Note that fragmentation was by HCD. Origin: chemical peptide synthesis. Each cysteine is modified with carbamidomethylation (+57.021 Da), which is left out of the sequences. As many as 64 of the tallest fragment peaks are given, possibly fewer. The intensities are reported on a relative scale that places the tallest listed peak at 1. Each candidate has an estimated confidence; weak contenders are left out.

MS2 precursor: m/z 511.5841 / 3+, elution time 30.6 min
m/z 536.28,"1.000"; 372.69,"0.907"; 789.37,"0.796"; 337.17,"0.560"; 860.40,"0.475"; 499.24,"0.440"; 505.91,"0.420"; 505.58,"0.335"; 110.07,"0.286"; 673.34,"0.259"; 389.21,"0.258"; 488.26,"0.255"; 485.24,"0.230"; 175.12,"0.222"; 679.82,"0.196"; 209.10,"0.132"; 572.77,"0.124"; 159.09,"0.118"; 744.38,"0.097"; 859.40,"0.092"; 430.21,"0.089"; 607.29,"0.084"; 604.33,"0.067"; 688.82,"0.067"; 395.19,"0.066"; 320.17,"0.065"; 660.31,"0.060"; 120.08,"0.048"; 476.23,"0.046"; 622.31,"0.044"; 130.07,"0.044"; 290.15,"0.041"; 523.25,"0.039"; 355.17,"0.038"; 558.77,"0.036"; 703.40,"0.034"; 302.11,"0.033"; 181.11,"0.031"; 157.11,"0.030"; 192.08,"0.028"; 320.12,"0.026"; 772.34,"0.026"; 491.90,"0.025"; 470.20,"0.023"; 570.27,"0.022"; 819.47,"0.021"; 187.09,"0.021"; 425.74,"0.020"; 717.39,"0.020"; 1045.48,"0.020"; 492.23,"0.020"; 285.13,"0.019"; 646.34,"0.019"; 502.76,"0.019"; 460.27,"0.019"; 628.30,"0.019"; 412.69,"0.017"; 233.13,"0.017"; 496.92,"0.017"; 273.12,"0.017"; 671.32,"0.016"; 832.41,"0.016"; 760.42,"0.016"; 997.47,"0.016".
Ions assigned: 110.07 (Imm-H); 120.08 (Imm-F); 157.11 (y1-H2O); 159.09 (Imm-W); 175.12 (y1); 181.11 (internal-AH-CO); 209.10 (internal-AH); 273.12 (y2-NH3); 285.13 (internal-HF); 290.15 (y2); 302.11 (internal-WD); 320.17 (b2); 337.17 (y5²⁺); 355.17 (internal-PAW); 372.69 (y6²⁺); 389.21 (y3); 395.19 (b6²⁺); 430.21 (y7²⁺); 460.27 (a4); 470.20 (internal-PAWD); 488.26 (b4); 499.24 (b8²⁺); 505.58 (precursor-H2O³⁺); 505.91 (precursor-NH3³⁺); 523.25 (y8²⁺); 536.28 (y4); 572.77 (b9²⁺); 607.29 (y10²⁺); 622.31 (b10²⁺); 673.34 (y5); 679.82 (b11²⁺); 688.82 (y11²⁺); 744.38 (y6); 772.34 (b6-NH3); 789.37 (b6); 832.41 (a7); 859.40 (y7); 860.40 (b7); 997.47 (b8); 1045.48 (y8)
First choice: RYPAWDAHFVDR (confidence 99%)
Calculated monoisotopic mass: 1531.7320 Da
Explained intensity: 90%
Cleavages seen: 10 of 11
Precursor neutral mass: 1531.730 Da
Order not fixed by the main ion series: P3-A4